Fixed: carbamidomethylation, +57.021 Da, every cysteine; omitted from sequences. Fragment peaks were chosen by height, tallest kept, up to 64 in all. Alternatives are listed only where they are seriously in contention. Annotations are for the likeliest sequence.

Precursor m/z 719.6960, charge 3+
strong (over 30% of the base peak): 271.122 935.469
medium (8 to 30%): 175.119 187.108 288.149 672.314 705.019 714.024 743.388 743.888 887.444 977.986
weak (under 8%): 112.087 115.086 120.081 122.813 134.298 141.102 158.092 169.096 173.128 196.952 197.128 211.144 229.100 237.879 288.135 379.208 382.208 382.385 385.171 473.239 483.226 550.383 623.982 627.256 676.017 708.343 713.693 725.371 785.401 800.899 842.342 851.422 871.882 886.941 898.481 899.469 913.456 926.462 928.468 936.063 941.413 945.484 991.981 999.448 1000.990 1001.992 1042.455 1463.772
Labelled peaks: 175.119 y1, 379.208 y3, 708.343 y6, 743.388 y13++, 800.899 y14++, 851.422 y15++, 886.941 y16++, 935.469 y17++, 623.982 y17+++, 676.017 y18+++, 288.149 b2, 672.314 b6, 785.401 b7, 898.481 b8, 725.371 b13++, 991.981 b18++, 158.092 y1-NH3, 842.342 y7-NH3, 941.413 y8-NH3, 1042.455 y9-NH3, 926.462 y17-H2O++, 271.122 b2-NH3, 713.693 p-H2O+++, 714.024 p-NH3+++, 141.102 int PA-CO, 169.096 int PA, 385.171 int PATD, 112.087 R-NH3 immonium, 120.081 F immonium, 743.888 y13++ M+1
Candidate sequences:
- MRPATDILTVTVENSQGFR with a sodium ion in place of a proton (+21.982 Da) (unlocalised) (prob. 0.90)
Observed mass: 2156.066 Da

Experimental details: Digestion was done with trypsin. Note that the instrument was Q Exactive.